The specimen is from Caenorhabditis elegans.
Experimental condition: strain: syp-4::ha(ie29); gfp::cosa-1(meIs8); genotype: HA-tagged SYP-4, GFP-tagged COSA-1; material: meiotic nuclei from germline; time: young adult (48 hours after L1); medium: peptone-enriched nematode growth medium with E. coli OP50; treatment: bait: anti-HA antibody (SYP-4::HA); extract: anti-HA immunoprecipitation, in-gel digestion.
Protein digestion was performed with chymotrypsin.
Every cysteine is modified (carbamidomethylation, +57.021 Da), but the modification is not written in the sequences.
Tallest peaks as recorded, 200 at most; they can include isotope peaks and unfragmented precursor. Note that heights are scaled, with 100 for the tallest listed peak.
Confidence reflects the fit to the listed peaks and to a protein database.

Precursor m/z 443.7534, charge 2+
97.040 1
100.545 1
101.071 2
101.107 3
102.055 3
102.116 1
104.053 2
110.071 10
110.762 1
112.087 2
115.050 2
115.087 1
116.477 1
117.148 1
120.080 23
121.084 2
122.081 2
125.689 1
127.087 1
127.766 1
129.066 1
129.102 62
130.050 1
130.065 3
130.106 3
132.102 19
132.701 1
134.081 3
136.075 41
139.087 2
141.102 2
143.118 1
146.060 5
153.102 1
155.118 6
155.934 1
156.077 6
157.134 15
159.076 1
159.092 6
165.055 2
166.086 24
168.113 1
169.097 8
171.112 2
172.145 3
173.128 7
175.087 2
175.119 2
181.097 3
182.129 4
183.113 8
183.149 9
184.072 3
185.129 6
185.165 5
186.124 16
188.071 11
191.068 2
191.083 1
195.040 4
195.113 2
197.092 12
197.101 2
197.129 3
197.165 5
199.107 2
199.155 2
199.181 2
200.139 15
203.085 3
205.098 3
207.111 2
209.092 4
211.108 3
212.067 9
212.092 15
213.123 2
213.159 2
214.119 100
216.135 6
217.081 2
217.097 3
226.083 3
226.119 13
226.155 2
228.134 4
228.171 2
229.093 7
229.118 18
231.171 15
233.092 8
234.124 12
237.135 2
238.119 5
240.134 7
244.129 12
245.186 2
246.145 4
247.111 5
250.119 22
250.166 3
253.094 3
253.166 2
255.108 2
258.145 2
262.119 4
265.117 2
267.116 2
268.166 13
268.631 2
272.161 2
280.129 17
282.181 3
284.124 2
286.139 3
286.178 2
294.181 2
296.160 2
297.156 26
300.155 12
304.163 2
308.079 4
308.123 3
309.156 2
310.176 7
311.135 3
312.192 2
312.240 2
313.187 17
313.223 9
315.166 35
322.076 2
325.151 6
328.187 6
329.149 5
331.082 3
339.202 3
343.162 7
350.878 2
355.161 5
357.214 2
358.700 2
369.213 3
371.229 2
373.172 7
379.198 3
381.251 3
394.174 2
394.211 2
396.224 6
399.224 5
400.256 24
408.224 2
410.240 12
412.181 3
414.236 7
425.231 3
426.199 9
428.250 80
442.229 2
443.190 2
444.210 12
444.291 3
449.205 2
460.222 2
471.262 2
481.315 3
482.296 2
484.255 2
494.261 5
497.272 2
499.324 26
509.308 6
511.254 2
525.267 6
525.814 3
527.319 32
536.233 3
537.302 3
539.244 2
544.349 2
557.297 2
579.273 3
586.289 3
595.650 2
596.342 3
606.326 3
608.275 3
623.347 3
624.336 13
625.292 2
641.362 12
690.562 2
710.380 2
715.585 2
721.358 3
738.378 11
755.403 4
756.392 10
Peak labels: b4 428.250 | b3 315.166 | b5 527.319 | b3-H2O 297.156 | a5 499.324 | a4 400.256 | y1 132.102 | y2-NH3 229.118 | b2 200.139 | b6-NH3 624.336 | b6 641.362 | internal ADL 300.155 | b4-H2O 410.240 | b7-NH3 738.378 | b2-NH3 183.113 | y3-NH3 343.162 | internal DLV 328.187 | b5-H2O 509.308 | internal ADLV 399.224 | b7 755.403 | y2-H2O 228.134 | y2 246.145 | b2-H2O 182.129 | a1 101.107 | b6-H2O 623.347 | a2 172.145 | internal DLVN 442.229
Best match: KADLVNNL
Estimated probability: 0.99
Modifications: none
Molecular formula: C38H67N11O13
Theoretical neutral mass: 885.4920 Da
Explained intensity: 30%
Bonds covered: 6 of 7
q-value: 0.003
From protein: Heat shock protein 90 (hsp-90, Q18688)
Taxon: Caenorhabditis elegans
Observed mass: 885.492 Da